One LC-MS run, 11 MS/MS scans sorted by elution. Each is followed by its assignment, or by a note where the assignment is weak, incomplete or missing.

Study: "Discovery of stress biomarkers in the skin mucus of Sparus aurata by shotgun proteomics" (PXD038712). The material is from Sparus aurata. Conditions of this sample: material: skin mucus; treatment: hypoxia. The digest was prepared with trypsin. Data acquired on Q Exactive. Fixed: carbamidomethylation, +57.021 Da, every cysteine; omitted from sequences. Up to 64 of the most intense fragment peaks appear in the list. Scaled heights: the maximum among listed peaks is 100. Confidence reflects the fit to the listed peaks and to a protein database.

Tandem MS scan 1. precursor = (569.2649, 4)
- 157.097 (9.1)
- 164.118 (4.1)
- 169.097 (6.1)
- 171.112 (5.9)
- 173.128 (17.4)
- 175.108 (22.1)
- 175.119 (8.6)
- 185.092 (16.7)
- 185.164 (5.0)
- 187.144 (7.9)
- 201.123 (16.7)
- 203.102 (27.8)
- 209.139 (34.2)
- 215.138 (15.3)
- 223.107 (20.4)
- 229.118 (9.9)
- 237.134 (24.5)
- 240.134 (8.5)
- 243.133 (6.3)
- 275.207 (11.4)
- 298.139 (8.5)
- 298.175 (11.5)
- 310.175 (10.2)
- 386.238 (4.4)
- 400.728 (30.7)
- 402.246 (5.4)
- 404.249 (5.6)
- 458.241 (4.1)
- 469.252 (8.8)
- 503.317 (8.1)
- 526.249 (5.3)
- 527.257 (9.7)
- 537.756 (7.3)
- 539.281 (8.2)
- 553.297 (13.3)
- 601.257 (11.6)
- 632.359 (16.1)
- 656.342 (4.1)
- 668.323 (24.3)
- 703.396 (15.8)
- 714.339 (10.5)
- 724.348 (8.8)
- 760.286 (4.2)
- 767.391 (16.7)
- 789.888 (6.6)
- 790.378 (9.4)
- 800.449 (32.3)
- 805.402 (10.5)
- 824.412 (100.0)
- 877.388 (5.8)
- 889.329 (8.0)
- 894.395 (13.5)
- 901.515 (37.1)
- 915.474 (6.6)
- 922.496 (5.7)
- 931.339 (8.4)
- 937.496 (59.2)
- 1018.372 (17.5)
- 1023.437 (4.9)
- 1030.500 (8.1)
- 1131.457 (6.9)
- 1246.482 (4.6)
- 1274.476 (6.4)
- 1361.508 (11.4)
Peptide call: ISYQDHEEELDDPAEVEKK (prob. 99%)
Marked peaks: 275.21 y2 +KK; 404.25 y3 +E; 503.32 y4 +V; 632.36 y5 +E; 703.40 y6 +A; 800.45 y7 +P; 400.73 y7^2; 915.47 y8 +D; 458.24 y8^2; 1030.50 y9 +D; 201.12 b2 +IS; 1131.46 b9; 386.24 y3-H2O; 173.13 a2; 298.14 internal PAE; 526.25 internal PAEVE

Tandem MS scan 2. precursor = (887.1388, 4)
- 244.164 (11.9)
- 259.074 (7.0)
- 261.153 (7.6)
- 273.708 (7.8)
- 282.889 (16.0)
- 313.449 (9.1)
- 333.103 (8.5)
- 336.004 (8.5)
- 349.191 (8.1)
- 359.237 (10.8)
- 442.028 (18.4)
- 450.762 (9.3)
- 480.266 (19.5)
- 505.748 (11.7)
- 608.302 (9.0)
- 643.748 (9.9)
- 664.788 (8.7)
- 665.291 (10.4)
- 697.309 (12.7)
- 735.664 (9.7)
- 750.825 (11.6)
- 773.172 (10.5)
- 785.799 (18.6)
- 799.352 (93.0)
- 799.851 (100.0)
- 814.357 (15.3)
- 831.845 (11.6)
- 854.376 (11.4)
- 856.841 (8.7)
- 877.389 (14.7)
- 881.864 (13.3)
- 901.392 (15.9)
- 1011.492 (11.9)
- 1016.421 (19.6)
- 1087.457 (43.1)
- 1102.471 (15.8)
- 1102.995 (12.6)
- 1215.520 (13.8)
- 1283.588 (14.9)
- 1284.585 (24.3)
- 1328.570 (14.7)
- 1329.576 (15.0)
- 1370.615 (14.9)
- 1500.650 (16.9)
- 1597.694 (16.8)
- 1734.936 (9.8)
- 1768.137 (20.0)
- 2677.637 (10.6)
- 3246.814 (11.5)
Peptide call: QETGMDYKPGM[Oxidation]SPPSSAPAPPSTQADSSSCPHAR (prob. 50%); QETGM[Oxidation]DYKPGMSPPSSAPAPPSTQADSSSCPHAR (prob. 40%)
Marked peaks (first sequence): 480.27 y4; 814.36 y7 +SSC; 901.39 y8 +S; 1016.42 y9 +D; 1087.46 y10 +A; 1215.52 y11 +Q; 1500.65 y14 +PST; 750.83 y14^2; 1597.69 y15 +P; 799.35 y15^2; 1103.00 y22^2; 735.66 y22^3; 881.86 b17-H2O^2; 799.85 y15^2+i

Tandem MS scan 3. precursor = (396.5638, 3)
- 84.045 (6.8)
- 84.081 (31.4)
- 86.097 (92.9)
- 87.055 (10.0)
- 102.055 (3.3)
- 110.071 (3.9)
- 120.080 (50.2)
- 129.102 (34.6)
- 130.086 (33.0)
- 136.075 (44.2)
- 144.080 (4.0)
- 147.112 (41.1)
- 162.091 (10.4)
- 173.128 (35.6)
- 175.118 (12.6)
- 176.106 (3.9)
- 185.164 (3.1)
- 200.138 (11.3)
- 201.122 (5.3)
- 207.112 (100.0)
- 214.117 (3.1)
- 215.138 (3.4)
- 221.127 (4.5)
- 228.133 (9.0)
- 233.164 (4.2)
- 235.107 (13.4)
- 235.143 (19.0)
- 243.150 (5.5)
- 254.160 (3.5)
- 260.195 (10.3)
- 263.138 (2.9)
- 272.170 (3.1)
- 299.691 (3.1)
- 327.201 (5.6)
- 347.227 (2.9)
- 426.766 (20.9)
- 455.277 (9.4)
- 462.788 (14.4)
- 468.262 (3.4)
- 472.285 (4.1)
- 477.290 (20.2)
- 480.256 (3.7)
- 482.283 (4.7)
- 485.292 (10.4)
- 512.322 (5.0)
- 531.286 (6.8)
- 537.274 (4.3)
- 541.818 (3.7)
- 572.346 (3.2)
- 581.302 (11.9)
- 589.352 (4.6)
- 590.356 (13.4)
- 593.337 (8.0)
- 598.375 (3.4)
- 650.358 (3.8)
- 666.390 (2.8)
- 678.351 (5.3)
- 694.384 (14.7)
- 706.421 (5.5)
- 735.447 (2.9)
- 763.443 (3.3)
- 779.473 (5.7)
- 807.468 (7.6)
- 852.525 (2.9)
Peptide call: SFTPRPELLK (prob. 90%)
Marked peaks: 147.11 y1 +K; 260.20 y2 +L; 852.53 y7; 426.77 y7^2; 477.29 y8^2 +T; 235.11 b2 +SF; 129.10 y1-H2O; 130.09 y1-NH3; 485.29 y4-NH3; 243.15 y4-NH3^2; 541.82 y9-H2O^2; 207.11 a2; 254.16 internal PR; 480.26 internal PRPE; 593.34 internal PRPEL; 706.42 internal PRPELL; 84.05 immonium E-H2O; 84.08 immonium K-NH3; 86.10 immonium L/I; 102.06 immonium E; 120.08 immonium F

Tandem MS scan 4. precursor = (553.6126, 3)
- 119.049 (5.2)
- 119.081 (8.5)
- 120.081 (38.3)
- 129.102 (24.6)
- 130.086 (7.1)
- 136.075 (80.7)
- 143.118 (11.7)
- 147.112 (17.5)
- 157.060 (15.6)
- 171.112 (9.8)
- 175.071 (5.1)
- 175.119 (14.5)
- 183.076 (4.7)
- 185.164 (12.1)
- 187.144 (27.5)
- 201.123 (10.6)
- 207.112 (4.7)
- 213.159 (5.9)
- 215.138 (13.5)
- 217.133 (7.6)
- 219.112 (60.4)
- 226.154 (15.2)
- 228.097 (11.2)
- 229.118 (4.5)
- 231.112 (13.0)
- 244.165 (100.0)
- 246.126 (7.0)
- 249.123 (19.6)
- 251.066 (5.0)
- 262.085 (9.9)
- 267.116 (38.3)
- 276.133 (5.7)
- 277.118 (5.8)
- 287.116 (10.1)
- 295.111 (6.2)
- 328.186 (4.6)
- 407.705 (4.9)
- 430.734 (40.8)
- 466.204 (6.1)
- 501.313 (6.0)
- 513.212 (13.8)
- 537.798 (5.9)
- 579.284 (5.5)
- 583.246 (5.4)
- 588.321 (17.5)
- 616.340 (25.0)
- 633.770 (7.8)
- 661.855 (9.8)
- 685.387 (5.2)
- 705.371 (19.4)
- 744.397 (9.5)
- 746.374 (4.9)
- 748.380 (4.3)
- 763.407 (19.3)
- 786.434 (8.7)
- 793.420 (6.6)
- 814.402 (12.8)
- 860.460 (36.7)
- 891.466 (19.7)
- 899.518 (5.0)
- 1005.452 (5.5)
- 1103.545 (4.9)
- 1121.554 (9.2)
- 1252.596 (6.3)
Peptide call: YMEAQHLTGGLVDPK (prob. 99%)
Marked peaks: 147.11 y1 +K; 244.17 y2 +P; 685.39 y7; 786.43 y8 +T; 899.52 y9 +L; 748.38 y14^2; 295.11 b2 +YM; 129.10 y1-H2O; 130.09 y1-NH3; 226.15 y2-H2O; 267.12 a2; 328.19 internal LVD; 466.20 internal EAQH; 136.08 immonium Y

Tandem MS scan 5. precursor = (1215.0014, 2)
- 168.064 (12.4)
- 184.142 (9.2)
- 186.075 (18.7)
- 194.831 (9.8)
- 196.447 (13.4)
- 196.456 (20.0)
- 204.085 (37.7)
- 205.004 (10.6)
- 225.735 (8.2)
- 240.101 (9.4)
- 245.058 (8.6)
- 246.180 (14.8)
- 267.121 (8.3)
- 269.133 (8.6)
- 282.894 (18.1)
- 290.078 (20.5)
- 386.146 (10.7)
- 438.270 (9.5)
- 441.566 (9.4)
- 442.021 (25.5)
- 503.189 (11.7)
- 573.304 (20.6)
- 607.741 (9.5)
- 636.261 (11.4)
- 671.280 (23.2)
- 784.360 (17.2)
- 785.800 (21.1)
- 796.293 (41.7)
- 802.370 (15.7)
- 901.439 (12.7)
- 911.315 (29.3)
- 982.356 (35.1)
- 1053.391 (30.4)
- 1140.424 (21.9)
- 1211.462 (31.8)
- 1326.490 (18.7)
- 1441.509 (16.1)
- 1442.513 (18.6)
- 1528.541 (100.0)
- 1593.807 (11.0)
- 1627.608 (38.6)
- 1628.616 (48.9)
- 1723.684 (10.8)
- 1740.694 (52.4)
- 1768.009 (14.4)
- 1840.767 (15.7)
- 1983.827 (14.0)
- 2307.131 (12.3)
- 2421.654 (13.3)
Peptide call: GVECGSVLVSDDASAADCCDDVK (prob. 99%)
Marked peaks: 246.18 y2 +VK; 636.26 y5 +CDD; 796.29 y6 +C; 911.32 y7 +D; 982.36 y8 +A; 1053.39 y9 +A; 1140.42 y10 +S; 1211.46 y11 +A; 1326.49 y12 +D; 1441.51 y13 +D; 1528.54 y14 +S; 1627.61 y15 +V; 1740.69 y16 +L; 1983.83 y19 +GSV; 503.19 b5; 802.37 b8 +SVL; 901.44 b9 +V; 1723.68 y16-NH3; 671.28 b7-H2O; 784.36 b8-H2O; 290.08 internal EC; 1442.51 y13+i; 1628.62 y15+i

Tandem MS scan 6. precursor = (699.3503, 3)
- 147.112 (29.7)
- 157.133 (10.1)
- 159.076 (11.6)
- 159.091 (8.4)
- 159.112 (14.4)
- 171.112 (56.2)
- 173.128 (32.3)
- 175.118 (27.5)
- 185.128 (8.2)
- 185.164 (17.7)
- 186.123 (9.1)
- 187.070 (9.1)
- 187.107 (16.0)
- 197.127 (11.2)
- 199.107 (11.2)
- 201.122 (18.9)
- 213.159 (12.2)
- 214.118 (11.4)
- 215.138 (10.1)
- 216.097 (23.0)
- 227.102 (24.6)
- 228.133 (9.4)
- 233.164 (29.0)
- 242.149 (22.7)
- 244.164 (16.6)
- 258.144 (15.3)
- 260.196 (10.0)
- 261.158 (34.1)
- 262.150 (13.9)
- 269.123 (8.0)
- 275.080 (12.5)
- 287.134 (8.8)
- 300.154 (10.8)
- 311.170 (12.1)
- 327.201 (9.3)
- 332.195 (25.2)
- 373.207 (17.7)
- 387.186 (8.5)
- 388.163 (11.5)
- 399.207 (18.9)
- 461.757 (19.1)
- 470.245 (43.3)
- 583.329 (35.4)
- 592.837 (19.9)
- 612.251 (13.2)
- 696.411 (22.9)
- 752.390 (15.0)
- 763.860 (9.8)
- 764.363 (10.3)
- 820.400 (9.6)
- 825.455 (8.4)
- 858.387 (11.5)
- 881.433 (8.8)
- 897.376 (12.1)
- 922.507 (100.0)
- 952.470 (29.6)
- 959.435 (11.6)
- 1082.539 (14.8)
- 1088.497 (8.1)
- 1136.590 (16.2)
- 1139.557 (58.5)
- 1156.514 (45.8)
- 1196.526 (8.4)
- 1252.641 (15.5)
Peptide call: VAASQLNCLGCPELIAHSR (prob. 99%)
Marked peaks: 175.12 y1 +R; 262.15 y2 +S; 399.21 y3 +H; 470.25 y4 +A; 583.33 y5 +I; 696.41 y6 +L; 825.46 y7 +E; 922.51 y8 +P; 461.76 y8^2; 1082.54 y9 +C; 1139.56 y10 +G; 1252.64 y11 +L; 763.86 y13^2 +NC; 820.40 y14^2 +L; 171.11 b2 +VA; 242.15 b3 +A; 311.17 b4-H2O; 1156.51 b11-H2O; 157.13 internal IA-CO; 159.08 internal AS; 185.13 internal IA; 199.11 internal PE-CO; 216.10 internal SQ; 227.10 internal PE; 228.13 internal LN; 269.12 internal ASQ-H2O; 275.08 internal NC; 287.13 internal ASQ; 388.16 internal LNC; 764.36 y13^2+i

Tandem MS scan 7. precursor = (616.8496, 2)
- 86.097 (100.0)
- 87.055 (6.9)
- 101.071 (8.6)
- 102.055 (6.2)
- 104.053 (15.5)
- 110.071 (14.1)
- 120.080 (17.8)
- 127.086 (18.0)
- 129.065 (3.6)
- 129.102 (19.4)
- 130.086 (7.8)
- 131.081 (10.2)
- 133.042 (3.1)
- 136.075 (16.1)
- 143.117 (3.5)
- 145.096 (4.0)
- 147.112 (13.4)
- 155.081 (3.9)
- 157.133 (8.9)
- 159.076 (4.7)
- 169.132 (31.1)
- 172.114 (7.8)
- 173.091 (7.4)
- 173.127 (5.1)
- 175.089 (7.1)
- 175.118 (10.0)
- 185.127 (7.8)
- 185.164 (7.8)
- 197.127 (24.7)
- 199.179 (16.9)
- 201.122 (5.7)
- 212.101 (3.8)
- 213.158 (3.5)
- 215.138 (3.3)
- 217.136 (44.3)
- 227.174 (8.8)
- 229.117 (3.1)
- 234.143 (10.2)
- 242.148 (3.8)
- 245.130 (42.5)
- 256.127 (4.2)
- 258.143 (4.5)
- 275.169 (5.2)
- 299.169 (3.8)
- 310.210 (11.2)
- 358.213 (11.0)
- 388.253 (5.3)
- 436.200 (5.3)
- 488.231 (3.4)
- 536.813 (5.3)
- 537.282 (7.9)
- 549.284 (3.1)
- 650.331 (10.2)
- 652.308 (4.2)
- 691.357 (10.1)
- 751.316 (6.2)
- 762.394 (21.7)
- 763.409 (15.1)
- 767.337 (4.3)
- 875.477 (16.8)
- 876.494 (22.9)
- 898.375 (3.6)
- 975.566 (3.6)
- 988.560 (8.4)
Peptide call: MLIIASTDLQK (prob. 99%)
Marked peaks: 147.11 y1 +K; 275.17 y2 +Q; 388.25 y3 +L; 691.36 y6 +STD; 762.39 y7 +A; 875.48 y8 +I; 988.56 y9 +I; 245.13 b2 +ML; 358.21 b3 +I; 129.10 y1-H2O; 130.09 y1-NH3; 258.14 y2-NH3; 217.14 a2; 131.08 internal AS-CO; 157.13 internal IA-CO; 159.08 internal AS; 185.13 internal IA; 199.18 internal LI-CO; 201.12 internal DL-CO; 227.17 internal LI; 229.12 internal DL; 242.15 internal LQ; 86.10 immonium L/I; 101.07 immonium Q; 104.05 immonium M

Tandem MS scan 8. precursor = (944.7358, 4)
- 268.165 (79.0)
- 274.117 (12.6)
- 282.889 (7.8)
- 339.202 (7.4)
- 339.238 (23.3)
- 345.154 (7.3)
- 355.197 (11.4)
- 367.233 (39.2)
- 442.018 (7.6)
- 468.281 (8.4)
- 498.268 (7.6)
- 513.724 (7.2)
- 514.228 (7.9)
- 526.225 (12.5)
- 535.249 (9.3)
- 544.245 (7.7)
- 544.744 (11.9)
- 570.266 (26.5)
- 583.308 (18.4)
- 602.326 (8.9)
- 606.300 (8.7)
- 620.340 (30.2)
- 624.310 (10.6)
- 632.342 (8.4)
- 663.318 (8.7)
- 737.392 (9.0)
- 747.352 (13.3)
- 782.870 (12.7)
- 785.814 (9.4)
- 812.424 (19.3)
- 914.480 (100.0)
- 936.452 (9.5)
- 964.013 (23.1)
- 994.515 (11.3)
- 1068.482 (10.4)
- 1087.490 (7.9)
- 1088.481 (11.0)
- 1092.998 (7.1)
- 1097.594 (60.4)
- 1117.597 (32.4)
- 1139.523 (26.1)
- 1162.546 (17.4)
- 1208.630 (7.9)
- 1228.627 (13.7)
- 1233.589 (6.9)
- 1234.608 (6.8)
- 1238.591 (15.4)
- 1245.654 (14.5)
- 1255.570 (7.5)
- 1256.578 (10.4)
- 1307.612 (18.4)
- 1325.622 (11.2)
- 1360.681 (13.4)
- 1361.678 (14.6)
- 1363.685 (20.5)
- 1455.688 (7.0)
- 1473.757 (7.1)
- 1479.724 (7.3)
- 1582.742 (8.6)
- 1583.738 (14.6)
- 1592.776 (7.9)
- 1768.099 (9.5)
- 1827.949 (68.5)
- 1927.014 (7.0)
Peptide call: ISNAHTIGCNAVSWAPAVVPGSLIDQPSGQKPNYVK (prob. 90%)
Marked peaks: 620.34 y5; 1117.60 y10; 1245.65 y11 +Q; 1360.68 y12 +D; 1473.76 y13 +I; 1827.95 y17; 914.48 y17^2; 1927.01 y18 +V; 964.01 y18^2; 1097.59 y21^2 +PAV; 624.31 b6; 737.39 b7 +I; 1068.48 b10 +GCN; 1139.52 b11 +A; 570.27 b11^2; 1238.59 b12 +V; 1325.62 b13 +S; 663.32 b13^2; 1582.74 b15 +WA; 1208.63 b24^2; 1228.63 y11-NH3; 606.30 b6-H2O; 1307.61 b13-H2O; 747.35 b14-H2O^2; 782.87 b15-H2O^2; 268.17 internal PAV; 274.12 internal SW; 339.20 internal APAV; 345.15 internal SWA; 355.20 internal PGSL; 367.23 internal PAVV; 468.28 internal PGSLI; 498.27 internal PSGQK; 583.31 internal PGSLID; 1361.68 y12+i; 1583.74 b15+i

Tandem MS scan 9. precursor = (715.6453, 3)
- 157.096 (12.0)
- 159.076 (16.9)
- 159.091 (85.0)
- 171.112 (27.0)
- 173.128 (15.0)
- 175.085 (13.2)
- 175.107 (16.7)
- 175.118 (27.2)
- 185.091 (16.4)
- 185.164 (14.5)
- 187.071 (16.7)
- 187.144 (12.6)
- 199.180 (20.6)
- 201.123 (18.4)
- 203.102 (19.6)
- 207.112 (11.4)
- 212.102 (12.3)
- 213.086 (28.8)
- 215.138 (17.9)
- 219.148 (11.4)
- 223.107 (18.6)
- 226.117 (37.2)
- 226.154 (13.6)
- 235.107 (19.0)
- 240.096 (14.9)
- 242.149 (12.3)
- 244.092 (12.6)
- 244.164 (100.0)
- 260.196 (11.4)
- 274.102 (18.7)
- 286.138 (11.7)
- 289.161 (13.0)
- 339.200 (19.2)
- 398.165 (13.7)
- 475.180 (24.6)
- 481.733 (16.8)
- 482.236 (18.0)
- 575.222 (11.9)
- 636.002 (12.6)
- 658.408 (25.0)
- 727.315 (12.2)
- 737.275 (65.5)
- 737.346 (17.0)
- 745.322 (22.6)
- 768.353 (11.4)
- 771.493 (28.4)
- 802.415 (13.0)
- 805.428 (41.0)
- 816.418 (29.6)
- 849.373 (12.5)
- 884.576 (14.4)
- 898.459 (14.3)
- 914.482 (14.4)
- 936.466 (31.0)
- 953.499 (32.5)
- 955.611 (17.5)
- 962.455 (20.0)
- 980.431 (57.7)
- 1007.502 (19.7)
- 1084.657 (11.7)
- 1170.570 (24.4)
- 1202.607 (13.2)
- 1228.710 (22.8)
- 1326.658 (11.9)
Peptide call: QQASCLGFSGEPDFDFDPK (prob. 90%)
Marked peaks: 244.16 y2 +PK; 768.35 y6; 980.43 y8 +PD; 575.22 b5; 745.32 b7 +LG; 226.15 y2-H2O; 240.10 b2-NH3; 398.17 b4-NH3; 727.32 b7-H2O
Looks chimeric with: LKPQLLQGVYAMGFNRPSK/3 at m/z 716.40, with 805.43 y7; 936.47 y8; 1007.50 y9; 1170.57 y10; 1326.66 y12

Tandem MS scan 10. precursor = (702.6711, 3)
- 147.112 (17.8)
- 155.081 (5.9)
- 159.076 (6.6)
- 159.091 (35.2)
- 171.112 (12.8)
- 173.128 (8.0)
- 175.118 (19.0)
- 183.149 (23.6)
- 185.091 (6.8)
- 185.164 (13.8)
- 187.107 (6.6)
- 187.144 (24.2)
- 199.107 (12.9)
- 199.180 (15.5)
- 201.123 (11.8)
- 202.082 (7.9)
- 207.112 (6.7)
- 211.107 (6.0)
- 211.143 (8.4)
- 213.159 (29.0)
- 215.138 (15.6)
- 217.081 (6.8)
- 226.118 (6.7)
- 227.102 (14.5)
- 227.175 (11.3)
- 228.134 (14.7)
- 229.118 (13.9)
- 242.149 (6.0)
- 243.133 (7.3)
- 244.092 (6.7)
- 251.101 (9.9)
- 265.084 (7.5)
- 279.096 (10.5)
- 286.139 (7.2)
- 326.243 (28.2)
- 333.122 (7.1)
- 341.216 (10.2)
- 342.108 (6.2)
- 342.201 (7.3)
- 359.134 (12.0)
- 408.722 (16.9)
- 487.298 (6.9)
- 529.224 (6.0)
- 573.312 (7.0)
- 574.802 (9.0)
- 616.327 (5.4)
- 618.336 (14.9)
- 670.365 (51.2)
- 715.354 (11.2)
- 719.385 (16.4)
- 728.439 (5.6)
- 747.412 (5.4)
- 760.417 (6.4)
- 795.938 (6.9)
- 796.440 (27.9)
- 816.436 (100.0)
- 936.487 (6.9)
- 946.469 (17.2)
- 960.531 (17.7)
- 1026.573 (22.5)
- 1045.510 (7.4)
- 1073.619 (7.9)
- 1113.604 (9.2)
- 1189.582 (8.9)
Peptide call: YDPESNTWSPIPTMLQAR (prob. 90%)
Marked peaks: 175.12 y1 +R; 487.30 y4 +LQA; 618.34 y5 +M; 719.39 y6 +T; 816.44 y7 +P; 408.72 y7^2; 1026.57 y9 +PI; 1113.60 y10 +S; 279.10 b2 +YD; 251.10 a2; 529.22 internal PESNT; 159.09 immonium W

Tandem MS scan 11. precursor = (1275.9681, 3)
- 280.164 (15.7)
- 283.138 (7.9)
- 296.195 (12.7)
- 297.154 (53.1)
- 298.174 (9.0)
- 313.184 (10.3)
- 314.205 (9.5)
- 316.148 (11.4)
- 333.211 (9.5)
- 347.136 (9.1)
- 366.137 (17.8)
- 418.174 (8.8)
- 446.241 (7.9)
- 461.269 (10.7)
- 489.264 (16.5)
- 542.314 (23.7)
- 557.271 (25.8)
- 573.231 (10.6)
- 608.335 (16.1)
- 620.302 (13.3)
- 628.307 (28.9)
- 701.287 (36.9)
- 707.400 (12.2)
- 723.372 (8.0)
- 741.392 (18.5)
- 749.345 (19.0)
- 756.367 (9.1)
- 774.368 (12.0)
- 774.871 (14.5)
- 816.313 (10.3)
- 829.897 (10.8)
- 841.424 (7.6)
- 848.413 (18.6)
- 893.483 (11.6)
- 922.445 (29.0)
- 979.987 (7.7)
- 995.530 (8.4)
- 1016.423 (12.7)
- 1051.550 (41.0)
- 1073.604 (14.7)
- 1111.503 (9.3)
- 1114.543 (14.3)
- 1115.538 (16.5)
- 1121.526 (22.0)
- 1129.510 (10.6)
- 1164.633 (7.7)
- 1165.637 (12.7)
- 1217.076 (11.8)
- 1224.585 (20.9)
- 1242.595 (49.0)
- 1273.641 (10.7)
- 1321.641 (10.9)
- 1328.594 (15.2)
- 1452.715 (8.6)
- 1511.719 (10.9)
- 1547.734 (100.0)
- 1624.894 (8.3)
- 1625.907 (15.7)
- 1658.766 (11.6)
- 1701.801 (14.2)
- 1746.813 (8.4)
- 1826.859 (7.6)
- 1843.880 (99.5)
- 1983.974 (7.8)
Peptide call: IISLDPSDCLQPLSMQALPAQPESLCIVEMGGVEK (prob. 90%)
Marked peaks: 489.26 y5; 620.30 y6 +M; 749.35 y7 +E; 848.41 y8 +V; 1121.53 y10 +CI; 1321.64 y12 +SL; 1547.73 y14 +PE; 774.37 y14^2; 1746.81 y16 +AQ; 1843.88 y17 +P; 922.45 y17^2; 314.21 b3 +IIS; 542.31 b5 +LD; 841.42 b8 +PSD; 1114.54 b10 +CL; 1242.60 b11 +Q; 1658.77 y15-NH3; 1826.86 y17-NH3; 296.20 b3-H2O; 1224.59 b11-H2O; 280.16 internal PLS-H2O; 297.15 internal PAQ; 298.17 internal PLS; 313.18 internal QAL; 316.15 internal SLD; 347.14 internal SMQ; 418.17 internal SMQA; 557.27 internal PLSMQ; 573.23 internal PSDCL; 628.31 internal PLSMQA; 701.29 internal PSDCLQ; 774.87 y14^2+i; 1115.54 b10+i